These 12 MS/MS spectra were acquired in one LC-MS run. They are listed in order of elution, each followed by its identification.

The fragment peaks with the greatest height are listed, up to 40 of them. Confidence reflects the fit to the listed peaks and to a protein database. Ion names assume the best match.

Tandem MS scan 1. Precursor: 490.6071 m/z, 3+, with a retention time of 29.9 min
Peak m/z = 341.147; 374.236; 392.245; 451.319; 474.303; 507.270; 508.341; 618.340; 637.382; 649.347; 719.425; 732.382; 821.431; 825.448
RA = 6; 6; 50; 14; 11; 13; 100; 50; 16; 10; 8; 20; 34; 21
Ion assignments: {"y1+ +K[TMTpro]": 451.319, "y2+ +G": 508.341, "y3+ +E": 637.382, "b1+ +[TMTpro]-S": 392.245, "b3+ +PE": 618.340, "b4+ +N": 732.382, "internal PEN": 341.147}
Match: [TMTpro]-SPENTEGK[TMTpro], secure
Theoretical neutral mass: 1468.8019 Da; Error: -1.6 ppm; Backbone bonds with an ion: 6 of 7; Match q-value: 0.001; Organism: Homo sapiens; Neutral mass: 1468.799 Da

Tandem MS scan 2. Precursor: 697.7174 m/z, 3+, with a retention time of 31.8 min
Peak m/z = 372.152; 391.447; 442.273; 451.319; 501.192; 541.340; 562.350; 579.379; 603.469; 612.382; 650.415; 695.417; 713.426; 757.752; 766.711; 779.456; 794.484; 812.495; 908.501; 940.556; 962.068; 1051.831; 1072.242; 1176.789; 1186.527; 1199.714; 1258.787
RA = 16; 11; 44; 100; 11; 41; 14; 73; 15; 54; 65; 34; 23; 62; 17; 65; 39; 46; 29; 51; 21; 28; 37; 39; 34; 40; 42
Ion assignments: {"y1+ +K[TMTpro]": 451.319, "y2+ +Q": 579.379, "y3+ +A": 650.415, "y4+ +E": 779.456, "y5+ +E": 908.501, "b1+ +[TMTpro]-H": 442.273, "b2+ +V": 541.340, "b3+ +A": 612.382, "b4+ +T": 713.426, "b5+ +V": 812.495, "b6+ +Q": 940.556, "y2-NH3+": 562.350, "b4-H2O+": 695.417, "b5-H2O+": 794.484, "internal QNE": 372.152, "internal QNEE": 501.192}
Match: [TMTpro]-HVATVQNEEEAQK[TMTpro], secure
Theoretical neutral mass: 2090.1253 Da; Error: +2.4 ppm; Backbone bonds with an ion: 11 of 12; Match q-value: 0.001; Organism: Homo sapiens; Neutral mass: 2090.130 Da

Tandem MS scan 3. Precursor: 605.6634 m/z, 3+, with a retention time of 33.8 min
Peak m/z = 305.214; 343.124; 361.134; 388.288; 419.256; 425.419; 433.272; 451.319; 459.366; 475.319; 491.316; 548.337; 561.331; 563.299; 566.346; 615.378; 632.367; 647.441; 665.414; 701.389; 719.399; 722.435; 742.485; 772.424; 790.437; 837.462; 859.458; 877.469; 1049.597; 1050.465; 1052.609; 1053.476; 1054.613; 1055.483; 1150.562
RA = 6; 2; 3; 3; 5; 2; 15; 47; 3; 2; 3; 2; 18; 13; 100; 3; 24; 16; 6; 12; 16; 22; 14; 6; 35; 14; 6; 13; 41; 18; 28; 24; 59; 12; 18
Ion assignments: {"y1+ +K[TMTpro]": 451.319, "y2+ +D": 566.346, "y3+ +V": 665.414, "y4+ +G": 722.435, "y5+ +D": 837.462, "b1+ +[TMTpro]-Q": 433.272, "b2+ +Q": 561.331, "b3+ +A": 632.367, "b4+ +S": 719.399, "b5+ +A": 790.437, "b6+ +S": 877.469, "b9+ +TDG": 1150.562, "y2-H2O+": 548.337, "b4-H2O+": 701.389, "b5-H2O+": 772.424, "b6-H2O+": 859.458, "internal STDG": 361.134, "whole tag": 305.214}
Match: [TMTpro]-QQASASTDGVDK[TMTpro], secure
Theoretical neutral mass: 1813.9667 Da; Error: +0.9 ppm; Backbone bonds with an ion: 11 of 11; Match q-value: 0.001; Organism: Homo sapiens; Neutral mass: 1813.968 Da

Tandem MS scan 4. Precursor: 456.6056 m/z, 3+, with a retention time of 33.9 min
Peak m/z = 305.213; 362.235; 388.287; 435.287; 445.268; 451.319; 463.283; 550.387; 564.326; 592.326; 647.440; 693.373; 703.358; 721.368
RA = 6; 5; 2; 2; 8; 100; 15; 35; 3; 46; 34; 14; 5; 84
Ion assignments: {"y1+ +K[TMTpro]": 451.319, "y2+ +V": 550.387, "y3+ +P": 647.440, "b1+ +[TMTpro]-G": 362.235, "b2+ +T": 463.283, "b3+ +E": 592.326, "b4+ +E": 721.368, "b2-H2O+": 445.268, "b4-H2O+": 703.358, "a2+": 435.287, "a3+": 564.326, "a4+": 693.373, "whole tag": 305.213}
Match: [TMTpro]-GTEEPVK[TMTpro], secure
Theoretical neutral mass: 1366.7953 Da; Error: -0.3 ppm; Backbone bonds with an ion: 6 of 6; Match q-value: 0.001; Organism: Homo sapiens; Neutral mass: 1366.795 Da

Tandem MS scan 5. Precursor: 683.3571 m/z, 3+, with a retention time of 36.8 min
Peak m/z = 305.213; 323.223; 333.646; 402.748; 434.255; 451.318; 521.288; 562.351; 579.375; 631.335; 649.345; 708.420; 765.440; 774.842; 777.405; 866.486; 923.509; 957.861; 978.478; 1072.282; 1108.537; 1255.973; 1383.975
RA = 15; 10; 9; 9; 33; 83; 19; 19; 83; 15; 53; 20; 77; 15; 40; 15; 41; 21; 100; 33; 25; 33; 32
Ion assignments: {"y1+ +K[TMTpro]": 451.318, "y2+ +Q": 579.375, "y3+ +E": 708.420, "y4+ +G": 765.440, "y5+ +T": 866.486, "y6+ +G": 923.509, "b1+ +[TMTpro]-E": 434.255, "b2+ +S": 521.288, "b3+ +Q": 649.345, "b4+ +Q": 777.405, "b6+ +SN": 978.478, "y2-NH3+": 562.351, "b3-H2O+": 631.335, "whole tag": 305.213}
Match: [TMTpro]-ESQQSNFGTGEQK[TMTpro], secure
Theoretical neutral mass: 2047.0467 Da; Error: +1.3 ppm; Backbone bonds with an ion: 11 of 12; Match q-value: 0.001; Organism: Homo sapiens; Neutral mass: 2047.049 Da

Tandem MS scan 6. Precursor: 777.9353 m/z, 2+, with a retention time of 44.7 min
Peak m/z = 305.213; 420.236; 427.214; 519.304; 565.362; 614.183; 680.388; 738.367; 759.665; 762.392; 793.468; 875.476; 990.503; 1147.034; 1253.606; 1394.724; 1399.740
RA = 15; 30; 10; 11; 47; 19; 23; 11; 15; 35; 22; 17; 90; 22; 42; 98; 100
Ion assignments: {"y3+ +GGK[TMTpro]": 565.362, "y4+ +D": 680.388, "y5+ +L": 793.468, "b1+ +[TMTpro]-D": 420.236, "b2+ +V": 519.304, "b4+ +QD": 762.392, "b5+ +L": 875.476, "b6+ +D": 990.503, "whole tag": 305.213}
Match: [TMTpro]-DVQDLDGGK[TMTpro], secure
Theoretical neutral mass: 1553.8546 Da; Error: +0.9 ppm; Backbone bonds with an ion: 5 of 8; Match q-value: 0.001; Organism: Homo sapiens; Neutral mass: 1553.856 Da

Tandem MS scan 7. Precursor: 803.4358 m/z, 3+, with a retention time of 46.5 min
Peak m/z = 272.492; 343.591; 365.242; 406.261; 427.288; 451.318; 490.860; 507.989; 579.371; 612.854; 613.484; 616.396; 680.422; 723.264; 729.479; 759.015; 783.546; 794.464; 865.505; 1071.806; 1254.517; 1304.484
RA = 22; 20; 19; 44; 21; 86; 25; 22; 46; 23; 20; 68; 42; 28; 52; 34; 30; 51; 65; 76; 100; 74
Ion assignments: {"y1+ +K[TMTpro]": 451.318, "y2+ +Q": 579.371, "y3+ +T": 680.422, "y4+ +N": 794.464, "y5+ +A": 865.505, "b1+ +[TMTpro]-T": 406.261, "b3+ +PI": 616.396, "b4+ +I": 729.479}
Match: [TMTpro]-TPIIEEEQNNAANTQK[TMTpro], secure
Theoretical neutral mass: 2407.2840 Da; Error: +0.6 ppm; Backbone bonds with an ion: 8 of 15; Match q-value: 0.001; Organism: Homo sapiens; Neutral mass: 2407.286 Da

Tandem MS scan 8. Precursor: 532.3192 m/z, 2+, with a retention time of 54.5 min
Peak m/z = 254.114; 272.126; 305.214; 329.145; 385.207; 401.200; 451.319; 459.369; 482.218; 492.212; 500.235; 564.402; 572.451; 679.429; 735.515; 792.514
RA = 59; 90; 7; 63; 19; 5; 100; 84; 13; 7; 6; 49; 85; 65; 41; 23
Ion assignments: {"y1+ +K[TMTpro]": 451.319, "y2+ +I": 564.402, "y3+ +D": 679.429, "y4+ +L": 792.514, "b3+ +[Acetyl]-GTA": 272.126, "b4+ +L": 385.207, "b5+ +D": 500.235, "b3-H2O+": 254.114, "b5-H2O+": 482.218, "internal TALD": 401.200, "whole tag": 305.214}
Match: [Acetyl]-GTALDIK[TMTpro], secure
Theoretical neutral mass: 1062.6246 Da; Error: -0.7 ppm; Backbone bonds with an ion: 4 of 6; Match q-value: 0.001; Organism: Homo sapiens; Neutral mass: 1062.624 Da

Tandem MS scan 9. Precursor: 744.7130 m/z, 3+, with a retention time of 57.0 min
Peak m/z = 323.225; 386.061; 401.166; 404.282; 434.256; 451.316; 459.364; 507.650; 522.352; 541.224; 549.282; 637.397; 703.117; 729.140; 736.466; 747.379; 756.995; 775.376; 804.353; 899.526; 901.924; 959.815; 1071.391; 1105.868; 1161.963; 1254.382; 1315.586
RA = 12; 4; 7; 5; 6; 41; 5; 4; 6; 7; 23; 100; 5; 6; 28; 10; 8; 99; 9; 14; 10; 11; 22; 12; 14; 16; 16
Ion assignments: {"y1+ +K[TMTpro]": 451.316, "y2+ +W": 637.397, "y3+ +V": 736.466, "y4+ +Y": 899.526, "b1+ +[TMTpro]-E": 434.256, "b2+ +D": 549.282, "b4+ +PE": 775.376, "b10-H2O+": 1315.586, "a4+": 747.379, "internal PSTD": 401.166}
Match: [TMTpro]-EDPEPSTDGTYVWK[TMTpro], secure
Theoretical neutral mass: 2231.1243 Da; Error: -3.2 ppm; Backbone bonds with an ion: 7 of 13; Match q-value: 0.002; Organism: Homo sapiens; Neutral mass: 2231.117 Da

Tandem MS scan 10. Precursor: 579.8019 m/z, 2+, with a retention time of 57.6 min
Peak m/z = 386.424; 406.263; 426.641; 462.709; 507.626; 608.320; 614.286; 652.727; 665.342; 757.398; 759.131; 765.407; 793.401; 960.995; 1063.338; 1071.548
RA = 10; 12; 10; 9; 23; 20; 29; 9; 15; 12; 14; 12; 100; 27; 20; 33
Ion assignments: {"b1+ +[TMTpro]-T": 406.263, "b3+ +SD": 608.320, "b4+ +G": 665.342, "b5+ +Q": 793.401, "a5+": 765.407}
Match: [TMTpro]-TSDGQFSL, probable
Theoretical neutral mass: 1157.5889 Da; Error: +0.3 ppm; Backbone bonds with an ion: 4 of 7; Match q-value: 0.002; Organism: Homo sapiens; Neutral mass: 1157.589 Da

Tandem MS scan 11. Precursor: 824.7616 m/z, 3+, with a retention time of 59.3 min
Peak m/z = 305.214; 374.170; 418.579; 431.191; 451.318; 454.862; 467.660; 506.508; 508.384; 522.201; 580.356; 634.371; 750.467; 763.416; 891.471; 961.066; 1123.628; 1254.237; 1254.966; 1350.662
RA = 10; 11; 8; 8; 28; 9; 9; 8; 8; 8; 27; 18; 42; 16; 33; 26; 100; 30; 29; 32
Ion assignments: {"y1+ +K[TMTpro]": 451.318, "y2+ +E": 580.356, "y4+ +GL": 750.467, "y7+ +PFE": 1123.628, "b3+ +[TMTpro]-LTD": 634.371, "b4+ +E": 763.416, "b5+ +Q": 891.471, "internal PFE": 374.170, "internal PFEG": 431.191, "whole tag": 305.214}
Match: [TMTpro]-LTDEQGEGSQPFEGLEK[TMTpro], probable
Theoretical neutral mass: 2471.2677 Da; Error: -1.9 ppm; Backbone bonds with an ion: 7 of 16; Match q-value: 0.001; Organism: Homo sapiens; Neutral mass: 2471.263 Da

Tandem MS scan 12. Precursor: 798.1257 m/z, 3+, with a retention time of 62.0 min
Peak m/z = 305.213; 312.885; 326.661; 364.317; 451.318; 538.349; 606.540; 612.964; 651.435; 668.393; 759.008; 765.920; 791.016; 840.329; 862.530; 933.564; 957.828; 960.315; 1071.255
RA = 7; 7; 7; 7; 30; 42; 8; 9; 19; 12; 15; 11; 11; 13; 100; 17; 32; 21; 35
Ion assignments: {"y1+ +K[TMTpro]": 451.318, "y2+ +S": 538.349, "y3+ +L": 651.435, "y5+ +PN": 862.530, "y6+ +A": 933.564, "b12++": 765.920, "whole tag": 305.213}
Match: [TMTpro]-RFLGSGGFIGYAPNLSK[TMTpro], probable
Theoretical neutral mass: 2391.3560 Da; Error: -0.3 ppm; Backbone bonds with an ion: 5 of 16; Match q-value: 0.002; Organism: Homo sapiens; Neutral mass: 2391.355 Da

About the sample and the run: Sample origin: Homo sapiens. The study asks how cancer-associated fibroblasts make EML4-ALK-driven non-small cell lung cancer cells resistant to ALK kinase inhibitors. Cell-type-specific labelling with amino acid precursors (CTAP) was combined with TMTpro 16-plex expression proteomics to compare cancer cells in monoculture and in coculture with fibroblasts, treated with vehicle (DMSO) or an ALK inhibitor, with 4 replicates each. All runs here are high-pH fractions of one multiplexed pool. Conditions of this sample: run type: fraction series; extract: whole proteome (no phospho-enrichment); tmt channels: vehicle (DMSO) or ALK inhibitor (AL1), monoculture or coculture with fibroblasts, 4 replicates each; fraction: 08. The sample was digested using trypsin. Note that the instrument was Q Exactive.